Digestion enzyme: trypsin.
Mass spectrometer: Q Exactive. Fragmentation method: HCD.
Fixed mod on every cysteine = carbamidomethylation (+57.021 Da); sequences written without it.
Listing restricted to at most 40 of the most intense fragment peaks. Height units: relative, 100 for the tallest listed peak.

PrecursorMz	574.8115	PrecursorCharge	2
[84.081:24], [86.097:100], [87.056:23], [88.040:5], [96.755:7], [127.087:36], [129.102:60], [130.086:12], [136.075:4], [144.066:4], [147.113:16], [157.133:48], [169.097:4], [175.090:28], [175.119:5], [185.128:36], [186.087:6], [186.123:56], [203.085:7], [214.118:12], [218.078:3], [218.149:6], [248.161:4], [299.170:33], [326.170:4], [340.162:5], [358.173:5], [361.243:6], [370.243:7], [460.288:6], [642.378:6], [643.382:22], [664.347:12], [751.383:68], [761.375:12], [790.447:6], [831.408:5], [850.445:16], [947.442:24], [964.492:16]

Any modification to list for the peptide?
Nope.

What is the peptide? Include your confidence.
LANVSSSELTK 99%

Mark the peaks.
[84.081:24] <imm(K-NH3)>, [86.097:100] <imm(L/I)>, [87.056:23] <imm(N)>, [88.040:5] <?>, [96.755:7] <?>, [127.087:36] <?>, [129.102:60] <y1-H2O>, [130.086:12] <y1-NH3>, [136.075:4] <?>, [144.066:4] <?>, [147.113:16] <y1>, [157.133:48] <a2>, [169.097:4] <?>, [175.090:28] <?>, [175.119:5] <?>, [185.128:36] <b2>, [186.087:6] <internal AN>, [186.123:56] <internal NV-CO>, [203.085:7] <?>, [214.118:12] <internal NV>, [218.078:3] <?>, [218.149:6] <?>, [248.161:4] <y2>, [299.170:33] <b3>, [326.170:4] <?>, [340.162:5] <?>, [358.173:5] <?>, [361.243:6] <y3>, [370.243:7] <?>, [460.288:6] <?>, [642.378:6] <?>, [643.382:22] <?>, [664.347:12] <y6>, [751.383:68] <y7>, [761.375:12] <?>, [790.447:6] <?>, [831.408:5] <?>, [850.445:16] <y8>, [947.442:24] <?>, [964.492:16] <y9>

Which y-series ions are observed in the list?
y1, y2, y3, y6, y7, y8 and y9.

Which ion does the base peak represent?
m/z 86.097 is imm(L/I): the immonium ion of leucine or isoleucine.